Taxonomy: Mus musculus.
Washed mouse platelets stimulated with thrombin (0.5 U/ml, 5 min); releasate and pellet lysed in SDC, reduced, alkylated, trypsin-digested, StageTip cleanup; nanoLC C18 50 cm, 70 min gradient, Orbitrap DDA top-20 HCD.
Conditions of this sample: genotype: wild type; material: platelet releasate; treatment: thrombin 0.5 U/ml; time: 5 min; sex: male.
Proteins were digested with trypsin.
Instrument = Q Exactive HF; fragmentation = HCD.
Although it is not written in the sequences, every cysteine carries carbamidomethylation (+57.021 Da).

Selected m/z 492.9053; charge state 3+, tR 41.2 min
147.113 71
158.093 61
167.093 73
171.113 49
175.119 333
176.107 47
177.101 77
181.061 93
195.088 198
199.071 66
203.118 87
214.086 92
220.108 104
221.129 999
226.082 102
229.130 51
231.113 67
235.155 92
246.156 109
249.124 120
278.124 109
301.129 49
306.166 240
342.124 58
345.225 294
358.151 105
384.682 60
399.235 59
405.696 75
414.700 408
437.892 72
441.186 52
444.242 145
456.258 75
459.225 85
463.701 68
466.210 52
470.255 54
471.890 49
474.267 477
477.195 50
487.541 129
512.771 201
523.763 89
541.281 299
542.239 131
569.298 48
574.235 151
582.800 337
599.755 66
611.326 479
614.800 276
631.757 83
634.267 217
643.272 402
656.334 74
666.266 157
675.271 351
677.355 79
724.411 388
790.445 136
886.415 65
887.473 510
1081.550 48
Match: TFM(+15.99)GHYLHEVAR
Assignment confidence: high, 99%
Alternatives: n/a
Modified residues: oxidation on M3
Chemical formula: C66H97N19O18S
Calculated monoisotopic mass: 1475.6980 Da
Precursor error: -2.6 ppm
Intensity explained: 60%
From protein: Albumin (Alb, P07724)
Peptide ends: one end was not made by the enzyme
Order not fixed by the main ion series: none
Explained peaks: a2 at 221.13; y7 at 887.47; y5 at 611.33; y4 at 474.27; y6 at 724.41; y10-CH4SO^2+ at 582.80; y1 at 175.12; y9^2+ at 541.28; y3 at 345.23; y10^2+ at 614.80; y5^2+ at 306.17; y8^2+ at 512.77; int(GH) at 195.09; y7^2+ at 444.24; b2 at 249.12; y2 at 246.16; int(GHY) at 358.15; y11^3+ at 459.23; y4-H2O at 456.26; int(GH-CO) at 167.09; b2-H2O at 231.11; y1-NH3 at 158.09; int(M(+15.99)GH) at 342.12; y2-NH3 at 229.13; int(VA) at 171.11; int(HY) at 301.13; y9 at 1081.55